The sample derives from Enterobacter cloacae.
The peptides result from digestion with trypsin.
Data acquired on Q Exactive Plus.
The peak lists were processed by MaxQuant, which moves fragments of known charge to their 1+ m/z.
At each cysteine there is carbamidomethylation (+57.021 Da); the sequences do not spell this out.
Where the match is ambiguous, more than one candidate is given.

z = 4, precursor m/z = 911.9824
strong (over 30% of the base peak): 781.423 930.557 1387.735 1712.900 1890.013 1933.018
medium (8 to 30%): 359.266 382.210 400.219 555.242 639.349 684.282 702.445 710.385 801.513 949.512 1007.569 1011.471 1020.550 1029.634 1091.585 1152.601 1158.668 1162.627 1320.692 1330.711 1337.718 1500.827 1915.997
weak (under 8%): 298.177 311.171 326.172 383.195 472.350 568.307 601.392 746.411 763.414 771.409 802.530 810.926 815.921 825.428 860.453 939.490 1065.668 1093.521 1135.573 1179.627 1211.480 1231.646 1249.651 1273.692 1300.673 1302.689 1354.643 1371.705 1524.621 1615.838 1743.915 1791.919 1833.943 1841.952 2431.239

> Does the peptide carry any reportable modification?
Yes. Mods: carbamylation on K17.

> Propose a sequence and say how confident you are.
- KEAAPAAAAPAAAASAK(carb)EVNVPDIGGDEVEVTEILVK, high

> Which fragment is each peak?
311.171 b3-18, 326.172 PDI internal, 359.266 y3, 382.210 b4-18, 383.195 b4-17, 400.219 b4, 472.350 y4, 555.242 PDIGGD internal, 568.307 b6, 601.392 y5, 639.349 b7, 702.445 y6, 710.385 b8, 746.411 b17^2+, 763.414 b9-18, 781.423 b9, 801.513 y7, 802.530 y7 isotope, 810.926 b18^2+, 860.453 b19^2+, 930.557 y8, 949.512 b11, 1020.550 b12, 1029.634 y9, 1091.585 b13, 1158.668 y10, 1162.627 b14, 1231.646 b15-18, 1249.651 b15, 1273.692 y11, 1302.689 b16-18, 1320.692 b16, 1330.711 y12, 1387.735 y13, 1500.827 y14, 1615.838 y15, 1712.900 y16, 1833.943 b20, 1915.997 b21-17, 1933.018 b21

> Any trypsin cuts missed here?
Missed after K1; count 1.

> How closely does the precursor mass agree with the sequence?
theoretical_mz=911.9809; error=+1.6 ppm.

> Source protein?
Acetyltransferase component of pyruvate dehydrogenase complex (aceF, A0A7H8U924), residues 91 to 127.